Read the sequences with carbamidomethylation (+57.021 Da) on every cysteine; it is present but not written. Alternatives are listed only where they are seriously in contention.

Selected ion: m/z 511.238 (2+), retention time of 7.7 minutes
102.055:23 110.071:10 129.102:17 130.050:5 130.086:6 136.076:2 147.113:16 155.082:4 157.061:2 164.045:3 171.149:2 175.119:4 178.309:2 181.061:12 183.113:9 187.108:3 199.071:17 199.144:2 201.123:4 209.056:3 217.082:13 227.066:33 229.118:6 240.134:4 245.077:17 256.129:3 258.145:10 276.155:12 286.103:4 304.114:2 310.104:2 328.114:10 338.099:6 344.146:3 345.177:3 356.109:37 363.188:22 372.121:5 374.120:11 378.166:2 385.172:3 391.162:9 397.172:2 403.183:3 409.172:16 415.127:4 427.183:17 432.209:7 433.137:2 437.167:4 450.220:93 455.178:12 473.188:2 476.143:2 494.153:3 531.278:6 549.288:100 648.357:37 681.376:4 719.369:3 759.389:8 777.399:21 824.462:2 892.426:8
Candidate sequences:
- EDEVVSSEK (99%)
Mods: none | Formula: C41H68N10O20 | Calculated mass: 1020.4611 Da | Backbone bonds with an ion: 8 of 8 | Protein match: Reticulon-4 (RTN4, Q9NQC3) | Location: 356-364 | Species: Homo sapiens
Identified fragments: 102.055 (a1); 129.102 (y1-H2O); 130.086 (y1-NH3); 147.113 (y1); 171.149 (internal VV-CO); 187.108 (internal VS); 199.144 (internal VV); 201.123 (internal EV-CO); 217.082 (a2); 227.066 (b2-H2O); 229.118 (internal EV); 245.077 (b2); 258.145 (y2-H2O); 276.155 (y2); 286.103 (internal SSE-H2O); 304.114 (internal SSE); 344.146 (internal DEV); 345.177 (y3-H2O); 356.109 (b3-H2O); 363.188 (y3); 374.120 (b3); 403.183 (internal VSSE); 432.209 (y4-H2O); 450.220 (y4); 455.178 (b4-H2O); 473.188 (b4); 531.278 (y5-H2O); 549.288 (y5); 648.357 (y6); 759.389 (y7-H2O); 777.399 (y7); 892.426 (y8)

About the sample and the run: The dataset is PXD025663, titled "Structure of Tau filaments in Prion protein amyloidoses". The sample is from Homo sapiens. Conditions of this sample: material: frontal cortex; clinical group: Alzheimer disease; extract: sarkosyl-insoluble Tau fraction. The proteins had been digested by trypsin. MS2 spectra: HCD, acquired on Orbitrap Fusion Lumos.